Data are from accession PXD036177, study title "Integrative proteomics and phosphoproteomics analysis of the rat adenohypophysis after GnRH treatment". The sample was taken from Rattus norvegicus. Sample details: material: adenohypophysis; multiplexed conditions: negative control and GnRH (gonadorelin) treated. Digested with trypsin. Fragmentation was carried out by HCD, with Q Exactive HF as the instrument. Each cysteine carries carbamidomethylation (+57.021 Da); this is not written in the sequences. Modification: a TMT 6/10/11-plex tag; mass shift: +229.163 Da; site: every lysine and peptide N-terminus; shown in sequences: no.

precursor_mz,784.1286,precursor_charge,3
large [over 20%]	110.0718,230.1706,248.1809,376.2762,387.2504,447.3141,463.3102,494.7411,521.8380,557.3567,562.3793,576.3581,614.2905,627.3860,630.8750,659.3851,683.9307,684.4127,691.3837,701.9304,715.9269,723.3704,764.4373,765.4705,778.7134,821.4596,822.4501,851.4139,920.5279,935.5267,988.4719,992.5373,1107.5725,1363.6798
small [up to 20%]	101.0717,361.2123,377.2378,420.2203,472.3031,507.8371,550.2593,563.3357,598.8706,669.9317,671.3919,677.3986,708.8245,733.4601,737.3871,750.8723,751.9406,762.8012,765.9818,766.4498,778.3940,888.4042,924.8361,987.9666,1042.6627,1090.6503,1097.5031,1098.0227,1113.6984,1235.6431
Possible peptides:
1. KADIGVAM(+15.99)GIVGSDVSK - 0.99
Modifications: oxidation on M8; Elemental formula: C94[13C]12H183N22[15N]3O31S; Calculated mass: 2349.3546 Da; Bond coverage: 13 of 16; Protein match: Sodium/potassium-transporting ATPase subunit alpha-1 (Atp1a1, P06685); Location: 727-743; Taxon: Rattus norvegicus; Neutral mass: 2349.364 Da; Residues whose order the peaks leave open: K1-D3, I4-G5
Explained peaks:
230.1706	intact tag
376.2762	y1
387.2504	b3^2
463.3102	y2
472.3031	b5^2
521.8380	b6^2
557.3567	b7^2
562.3793	y3
630.8750	b8^2
659.3851	b9^2
677.3986	y4
715.9269	b10^2
764.4373	y5
821.4596	y6
920.5279	y7
935.5267	b15-H2O^2
1042.6627	b6
1113.6984	b7
Likely also present: FSVCVLGDQQHCDEAK (3+, m/z 784.39): y2 447.3141, y3 576.3581, y4 691.3837, b4 723.3704, y5 851.4139, y6 988.4719, b8 1107.5725